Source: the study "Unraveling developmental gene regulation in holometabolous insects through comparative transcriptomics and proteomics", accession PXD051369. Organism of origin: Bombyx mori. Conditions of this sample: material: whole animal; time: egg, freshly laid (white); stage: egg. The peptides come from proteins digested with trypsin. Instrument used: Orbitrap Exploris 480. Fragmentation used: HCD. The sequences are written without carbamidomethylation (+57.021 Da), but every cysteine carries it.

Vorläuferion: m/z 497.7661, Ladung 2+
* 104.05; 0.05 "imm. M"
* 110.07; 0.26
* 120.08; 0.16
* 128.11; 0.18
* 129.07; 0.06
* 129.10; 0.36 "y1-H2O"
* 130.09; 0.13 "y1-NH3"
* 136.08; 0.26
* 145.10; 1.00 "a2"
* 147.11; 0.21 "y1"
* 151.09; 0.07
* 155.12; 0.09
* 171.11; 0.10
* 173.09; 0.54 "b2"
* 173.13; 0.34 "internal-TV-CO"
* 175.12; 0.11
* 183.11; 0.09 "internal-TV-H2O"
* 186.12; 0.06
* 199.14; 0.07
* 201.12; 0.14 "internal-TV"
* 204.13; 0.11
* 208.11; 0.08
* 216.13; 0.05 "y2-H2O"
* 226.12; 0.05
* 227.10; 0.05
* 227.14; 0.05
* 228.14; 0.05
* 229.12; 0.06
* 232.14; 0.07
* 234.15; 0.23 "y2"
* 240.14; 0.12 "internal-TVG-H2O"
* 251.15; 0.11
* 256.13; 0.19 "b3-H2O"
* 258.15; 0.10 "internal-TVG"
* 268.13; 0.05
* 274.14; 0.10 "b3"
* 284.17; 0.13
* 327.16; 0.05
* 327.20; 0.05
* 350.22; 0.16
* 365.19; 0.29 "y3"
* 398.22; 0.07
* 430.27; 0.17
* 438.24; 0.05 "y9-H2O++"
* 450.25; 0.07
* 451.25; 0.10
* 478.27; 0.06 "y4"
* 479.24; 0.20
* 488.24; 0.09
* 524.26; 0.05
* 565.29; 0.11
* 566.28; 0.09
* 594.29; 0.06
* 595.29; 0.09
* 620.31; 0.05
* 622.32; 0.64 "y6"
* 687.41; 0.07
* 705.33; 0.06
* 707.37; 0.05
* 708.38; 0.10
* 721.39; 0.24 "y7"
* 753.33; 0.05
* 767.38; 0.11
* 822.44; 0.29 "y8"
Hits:
  TATVGSIMSK [very strong, 99%]
Modified residues: none; Elemental formula: C41H75N11O15S; Calculated monoisotopic mass: 993.5165 Da; Precursor error: +1.2 ppm; Share of listed intensity explained: 56%; Bonds covered: 7 of 9; Source protein: Phosphate carrier protein, mitochondrial (733022, Q1HPL2); Protein's organism: Bombyx mori; Measured neutral mass: 993.518 Da; Stretches of unproven order: T1-A2, G5-S6